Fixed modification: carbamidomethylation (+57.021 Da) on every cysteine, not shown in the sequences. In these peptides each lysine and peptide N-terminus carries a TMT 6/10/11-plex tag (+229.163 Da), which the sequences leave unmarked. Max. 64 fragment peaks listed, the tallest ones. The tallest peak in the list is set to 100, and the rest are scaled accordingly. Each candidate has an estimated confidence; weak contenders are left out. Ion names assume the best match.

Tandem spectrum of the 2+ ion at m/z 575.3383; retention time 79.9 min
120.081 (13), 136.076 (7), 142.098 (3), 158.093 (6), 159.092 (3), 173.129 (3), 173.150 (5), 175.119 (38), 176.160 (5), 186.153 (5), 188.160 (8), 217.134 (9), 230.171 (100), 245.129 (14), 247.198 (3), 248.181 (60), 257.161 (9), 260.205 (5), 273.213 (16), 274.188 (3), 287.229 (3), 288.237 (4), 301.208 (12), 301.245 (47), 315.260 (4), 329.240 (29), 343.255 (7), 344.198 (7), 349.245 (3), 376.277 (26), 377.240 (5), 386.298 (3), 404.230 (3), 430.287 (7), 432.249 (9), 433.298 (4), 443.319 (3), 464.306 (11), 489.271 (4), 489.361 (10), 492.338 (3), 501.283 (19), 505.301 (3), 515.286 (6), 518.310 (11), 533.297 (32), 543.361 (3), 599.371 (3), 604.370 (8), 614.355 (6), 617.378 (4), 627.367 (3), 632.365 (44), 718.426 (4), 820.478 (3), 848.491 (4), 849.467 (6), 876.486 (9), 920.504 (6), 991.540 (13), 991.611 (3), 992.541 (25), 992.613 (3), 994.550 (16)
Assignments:
y1: 175.119
y2: 274.188
y4: 518.310
y5: 617.378
y6: 718.426
y7: 849.467
b1: 301.208
b2: 432.249
b3: 533.297
b4: 632.365
b6: 876.486
y1-NH3: 158.093
y2-NH3: 257.161
y3-NH3: 404.230
y4-NH3: 501.283
b3-H2O: 515.286
b4-H2O: 614.355
a1: 273.213
a3: 505.301
a4: 604.370
a6: 848.491
int VPF: 344.198
F immonium: 120.081
whole tag: 230.171
Hits:
1. AMTVPFVR - firm
Mods: only the fixed ones | Share of listed intensity explained: 50% | Cleavages seen: 6 of 7 | Protein match: Trifunctional enzyme subunit alpha, mitochondrial (Hadha, Q8BMS1) | Position in protein: 272-279 | Protein's organism: Mus musculus | Measured neutral mass: 1148.662 Da | Cleavage: one end was not made by the enzyme | Residues the ladder does not order: P5-F6

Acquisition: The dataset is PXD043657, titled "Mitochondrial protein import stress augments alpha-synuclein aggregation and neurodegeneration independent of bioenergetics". Taxonomy: Mus musculus. Protein digestion was performed with trypsin. Tandem mass spectra were obtained on Orbitrap Fusion Lumos.